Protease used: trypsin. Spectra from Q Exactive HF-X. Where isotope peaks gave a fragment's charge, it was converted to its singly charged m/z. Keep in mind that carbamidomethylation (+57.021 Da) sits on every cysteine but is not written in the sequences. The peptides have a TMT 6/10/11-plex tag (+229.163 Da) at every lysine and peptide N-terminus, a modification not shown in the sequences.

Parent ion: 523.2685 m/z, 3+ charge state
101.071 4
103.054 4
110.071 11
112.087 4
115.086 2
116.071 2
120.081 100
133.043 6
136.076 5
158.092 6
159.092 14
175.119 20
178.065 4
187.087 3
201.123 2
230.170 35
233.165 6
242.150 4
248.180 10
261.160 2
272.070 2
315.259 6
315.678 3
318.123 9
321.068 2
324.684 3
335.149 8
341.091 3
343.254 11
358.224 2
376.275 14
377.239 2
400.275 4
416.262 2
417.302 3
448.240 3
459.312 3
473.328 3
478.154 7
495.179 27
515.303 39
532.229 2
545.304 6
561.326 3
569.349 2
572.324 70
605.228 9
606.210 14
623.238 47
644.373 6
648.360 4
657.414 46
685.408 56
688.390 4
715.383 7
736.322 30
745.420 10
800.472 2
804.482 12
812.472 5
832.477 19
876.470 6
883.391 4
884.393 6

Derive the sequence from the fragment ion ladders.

With a charge of 3+, the precursor at m/z 523.2685 amounts to 1566.784 Da as a neutral molecule.

y ladder from the C-terminus, baseline water + proton = 19.018:
y1 175.119: +156.101 = R
y2 335.149: +160.030 = C(+57.02)
y3 495.179: +160.030 = C(+57.02)
y4 623.238: +128.059 = Q
y5 736.322: +113.084 = L/I
y6 883.391: +147.069 = F
From: last y ion; to: whole peptide (MH+); difference: 684.40 = an unresolved gap

b-ion series, N-terminus onward, starting at 1.007 (a proton):
b1 343.254: +342.247 = L/I with the terminal +229.16
b2 400.275: +57.021 = G
b3 515.303: +115.028 = D
b4 572.324: +57.021 = G
b5 685.408: +113.084 = L/I
b6 832.477: +147.069 = F

With a calculated mass of 1566.785 Da, LGDGLFLQCCR is the matched peptide. The steps do not tell L from I, so the letters chosen there are not shown by the ladders.

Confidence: 0.99
What each peak is: [(175.119, "y1"), (335.149, "y2"), (495.179, "y3"), (623.238, "y4"), (736.322, "y5"), (883.391, "y6"), (343.254, "b1"), (400.275, "b2"), (515.303, "b3"), (572.324, "b4"), (685.408, "b5"), (832.477, "b6"), (158.092, "y1-NH3"), (318.123, "y2-NH3"), (478.154, "y3-NH3"), (605.228, "y4-H2O"), (606.210, "y4-NH3"), (315.259, "a1"), (657.414, "a5"), (804.482, "a6"), (233.165, "internal LF-CO"), (242.150, "internal LQ"), (261.160, "internal LF"), (321.068, "internal CC"), (101.071, "Q immonium"), (112.087, "R-NH3 immonium"), (120.081, "F immonium"), (133.043, "C(cam) immonium"), (230.170, "tag ion")]